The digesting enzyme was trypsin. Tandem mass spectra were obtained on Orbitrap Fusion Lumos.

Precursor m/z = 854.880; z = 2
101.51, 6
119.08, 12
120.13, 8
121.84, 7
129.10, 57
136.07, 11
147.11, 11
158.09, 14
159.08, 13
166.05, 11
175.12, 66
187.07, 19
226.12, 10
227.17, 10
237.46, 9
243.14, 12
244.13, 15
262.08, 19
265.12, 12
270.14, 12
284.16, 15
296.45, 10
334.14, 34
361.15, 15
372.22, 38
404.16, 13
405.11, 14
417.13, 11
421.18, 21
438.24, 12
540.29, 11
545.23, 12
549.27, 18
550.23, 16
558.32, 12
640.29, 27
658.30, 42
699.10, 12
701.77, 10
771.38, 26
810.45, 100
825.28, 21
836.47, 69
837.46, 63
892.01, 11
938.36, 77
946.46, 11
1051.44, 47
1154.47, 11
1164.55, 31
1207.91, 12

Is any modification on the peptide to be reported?
Yes. Modification entry: carbamidomethylation on C9 and carbamidomethylation on C12.

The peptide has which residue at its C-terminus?
K = lysine.

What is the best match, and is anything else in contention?
GEDDKLILC(cam)DEC(cam)NK, almost certain, 99%

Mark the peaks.
129.10 [y1-H2O], 147.11 [y1], 159.08 [a2], 187.07 [b2], 243.14 [y2-H2O], 244.13 [y2-NH3], 404.16 [y3-NH3], 405.11 [internal-C(cam)DE], 417.13 [b4], 421.18 [y3], 550.23 [y4], 640.29 [b6-H2O], 658.30 [b6], 771.38 [b7], 825.28 [y6], 938.36 [y7], 1051.44 [y8], 1164.55 [y9]

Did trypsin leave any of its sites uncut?
The count is 1, after K5.